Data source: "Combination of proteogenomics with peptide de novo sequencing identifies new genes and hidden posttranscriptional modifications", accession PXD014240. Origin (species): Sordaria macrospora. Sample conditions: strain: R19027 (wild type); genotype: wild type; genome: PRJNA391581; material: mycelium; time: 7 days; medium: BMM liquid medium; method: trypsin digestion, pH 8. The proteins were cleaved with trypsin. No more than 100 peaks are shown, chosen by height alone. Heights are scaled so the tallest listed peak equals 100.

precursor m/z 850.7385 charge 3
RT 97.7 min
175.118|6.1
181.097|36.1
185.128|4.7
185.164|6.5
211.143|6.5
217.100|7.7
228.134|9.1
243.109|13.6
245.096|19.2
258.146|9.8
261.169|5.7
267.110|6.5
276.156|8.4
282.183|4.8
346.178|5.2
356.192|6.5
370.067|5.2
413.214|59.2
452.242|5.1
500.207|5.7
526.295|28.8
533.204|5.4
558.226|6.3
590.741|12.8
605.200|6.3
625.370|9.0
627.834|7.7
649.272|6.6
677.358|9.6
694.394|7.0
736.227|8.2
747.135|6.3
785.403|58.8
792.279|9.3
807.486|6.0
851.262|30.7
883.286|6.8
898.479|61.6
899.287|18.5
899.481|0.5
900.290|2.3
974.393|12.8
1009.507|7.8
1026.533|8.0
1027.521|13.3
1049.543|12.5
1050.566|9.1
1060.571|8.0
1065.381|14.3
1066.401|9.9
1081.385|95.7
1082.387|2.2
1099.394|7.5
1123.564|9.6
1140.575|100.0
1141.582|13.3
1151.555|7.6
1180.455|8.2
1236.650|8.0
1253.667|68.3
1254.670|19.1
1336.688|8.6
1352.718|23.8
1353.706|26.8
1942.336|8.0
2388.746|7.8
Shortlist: {"M(diox)PC(cam)AEDYLSVVLNQLC(cam)VLHEK": 0.85}
Modifications: dioxidation on M1, carbamidomethylation on C3 and carbamidomethylation on C16; Formula: C109H176N28O36S3; Matched intensity: 64%; Organism: Homo sapiens; Precursor neutral mass: 2549.194 Da
Peak labels:
1140.575 → y9
1081.385 → b9-H2O
1253.667 → y10
898.479 → y7
413.214 → y3
785.403 → y6
526.295 → y4
1352.718 → y11
1254.670 → y10 13C
899.287 → b7
243.109 → int. NQ
1141.582 → y9 13C
258.146 → y2-H2O
1123.564 → y9-NH3
228.134 → int. LN
625.370 → y5
276.156 → y2
1180.455 → b10-H2O
736.227 → b6
1026.533 → y8
1236.650 → y10-NH3
1009.507 → y8-NH3
1099.394 → b9
267.110 → int. HE
356.192 → int. LNQ
900.290 → b7 13C
1082.387 → b9-H2O 13C
899.481 → y7 13C